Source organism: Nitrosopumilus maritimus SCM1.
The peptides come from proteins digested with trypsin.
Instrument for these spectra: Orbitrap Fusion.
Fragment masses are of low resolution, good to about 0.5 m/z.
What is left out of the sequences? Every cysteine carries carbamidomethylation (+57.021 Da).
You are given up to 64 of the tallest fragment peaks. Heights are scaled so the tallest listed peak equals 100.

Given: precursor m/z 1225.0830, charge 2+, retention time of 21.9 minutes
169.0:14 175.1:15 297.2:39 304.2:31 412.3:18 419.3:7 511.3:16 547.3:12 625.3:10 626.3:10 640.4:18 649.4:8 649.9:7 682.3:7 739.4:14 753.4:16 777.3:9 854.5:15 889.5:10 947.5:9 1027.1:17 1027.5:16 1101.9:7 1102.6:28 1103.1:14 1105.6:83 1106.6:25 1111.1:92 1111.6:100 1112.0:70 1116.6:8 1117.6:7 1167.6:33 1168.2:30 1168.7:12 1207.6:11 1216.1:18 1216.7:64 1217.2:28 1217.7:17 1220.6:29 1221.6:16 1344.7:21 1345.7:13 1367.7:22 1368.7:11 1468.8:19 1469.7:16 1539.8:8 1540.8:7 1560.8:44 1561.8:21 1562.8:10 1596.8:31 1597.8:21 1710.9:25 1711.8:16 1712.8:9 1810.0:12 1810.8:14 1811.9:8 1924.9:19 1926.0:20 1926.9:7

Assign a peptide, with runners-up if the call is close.
1. DIPAKDVNGATFDGTGLTEQDER, firm, 99%

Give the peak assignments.
175.1 = y1; 304.2 = y2; 419.3 = y3; 547.3 = y4; 640.4 = b6; 739.4 = b7; 777.3 = y6; 947.5 = y8; 1027.1 = y19++; 1101.9 = y21-H2O++; 1105.6 = y10; 1106.6 = y10 13C; 1111.1 = y21++; 1167.6 = y22++; 1216.1 = precursor-H2O++; 1220.6 = y11; 1221.6 = y11 13C; 1344.7 = b13; 1345.7 = b13 13C; 1367.7 = y12; 1368.7 = y12 13C; 1468.8 = y13; 1469.7 = y13 13C; 1539.8 = y14; 1540.8 = y14 13C; 1596.8 = y15; 1597.8 = y15 13C; 1710.9 = y16; 1711.8 = y16 13C; 1810.0 = y17; 1810.8 = y17 13C; 1924.9 = y18; 1926.0 = y18 13C

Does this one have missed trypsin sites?
1, C-terminal to K5.

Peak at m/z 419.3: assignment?
The peak at m/z 419.3 is the ion y3, which here means the last 3 residues (DER), charge 1+.

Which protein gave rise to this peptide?
4Fe-4S ferredoxin iron-sulfur binding domain protein (Nmar_0239, A9A307), residues 95 to 117.